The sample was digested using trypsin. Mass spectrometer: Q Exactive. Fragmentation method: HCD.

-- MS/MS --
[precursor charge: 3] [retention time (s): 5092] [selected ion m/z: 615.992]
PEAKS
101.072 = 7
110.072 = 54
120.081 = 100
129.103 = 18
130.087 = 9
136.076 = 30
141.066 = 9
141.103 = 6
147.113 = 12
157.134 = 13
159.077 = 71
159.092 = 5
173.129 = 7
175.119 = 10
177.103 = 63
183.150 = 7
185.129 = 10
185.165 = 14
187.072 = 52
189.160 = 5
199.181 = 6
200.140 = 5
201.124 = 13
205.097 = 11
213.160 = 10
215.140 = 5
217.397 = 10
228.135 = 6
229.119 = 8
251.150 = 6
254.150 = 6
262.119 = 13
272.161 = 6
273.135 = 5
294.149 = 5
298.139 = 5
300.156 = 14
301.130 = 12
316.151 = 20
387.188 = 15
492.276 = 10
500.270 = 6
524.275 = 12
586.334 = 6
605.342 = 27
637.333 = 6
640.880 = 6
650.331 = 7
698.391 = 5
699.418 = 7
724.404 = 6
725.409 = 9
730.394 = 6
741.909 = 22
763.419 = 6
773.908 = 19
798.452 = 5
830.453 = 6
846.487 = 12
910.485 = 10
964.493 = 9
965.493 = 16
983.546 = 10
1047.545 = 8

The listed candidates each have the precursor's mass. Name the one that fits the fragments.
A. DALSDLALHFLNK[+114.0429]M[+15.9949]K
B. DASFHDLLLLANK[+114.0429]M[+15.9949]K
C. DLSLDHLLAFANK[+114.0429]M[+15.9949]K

Answer A: DALSDLALHFLNK[+114.0429]M[+15.9949]K. b and y ions matched to peaks: 13 for A, 5 for B and 5 for C.

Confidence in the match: high, 99%
Marked peaks: 120.081: Imm-F; 159.077: a(2); 110.072: Imm-H; 187.072: b(2); 741.909: y(12)-CH4SO++; 316.151: internal LSD; 773.908: y(12)++; 129.103: y(1)-H2O; 387.188: b(4); 300.156: b(3); 201.124: internal LS; 157.134: internal AL-CO; 846.487: y(6)-CH4SO; 524.275: y(7)++; 147.113: y(1); 185.129: internal AL; 910.485: y(6); 983.546: y(7)-CH4SO; 492.276: y(7)-CH4SO++; 130.087: y(1)-NH3; 1047.545: y(7); 229.119: internal DL; 650.331: y(4); 173.129: internal LS-CO; 699.418: y(5)-CH4SO; 251.150: internal LH; 763.419: y(5); 228.135: internal LN; 272.161: a(3); 586.334: y(4)-CH4SO; 830.453: y(13)++; 730.394: y(11)++; 798.452: y(13)-CH4SO++; 294.149: y(2); 298.139: internal LSD-H2O; 698.391: y(11)-CH4SO++; 200.140: internal LN-CO